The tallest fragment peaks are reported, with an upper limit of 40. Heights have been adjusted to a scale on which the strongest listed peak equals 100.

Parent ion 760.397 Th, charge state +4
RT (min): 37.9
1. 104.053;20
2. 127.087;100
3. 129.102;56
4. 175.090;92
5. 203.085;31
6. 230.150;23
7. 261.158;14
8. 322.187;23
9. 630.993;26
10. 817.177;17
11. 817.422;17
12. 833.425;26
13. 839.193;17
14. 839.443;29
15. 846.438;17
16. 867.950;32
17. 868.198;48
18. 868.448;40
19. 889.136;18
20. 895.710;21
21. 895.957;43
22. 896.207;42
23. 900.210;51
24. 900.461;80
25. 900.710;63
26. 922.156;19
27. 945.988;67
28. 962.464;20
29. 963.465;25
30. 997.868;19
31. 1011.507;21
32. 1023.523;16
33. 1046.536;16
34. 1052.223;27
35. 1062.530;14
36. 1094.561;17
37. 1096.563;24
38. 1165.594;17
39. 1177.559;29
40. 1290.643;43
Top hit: GTSDIFLLGIMPQGSSVKKGESVAQADFR
Assignment confidence: 60%
Other candidates: another sequence or form, probability 40%
Precursor neutral mass: 3037.559 Da
Peak labels: 104.053 Imm-M | 322.187 y2 | 630.993 y18+++ | 833.425 y16++ | 945.988 y18++ | 1011.507 y19++ | 1096.563 y21++

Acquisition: Organism of origin: Akkermansia muciniphila ATCC BAA-835. Conditions of this sample: strain: MucT (ATCC BAA-835); material: cells; medium: basal medium; treatment: vehicle control; time: 12 h. Enzyme used for proteolysis: trypsin. Mass spectrometer Orbitrap Exploris 480, fragmentation HCD.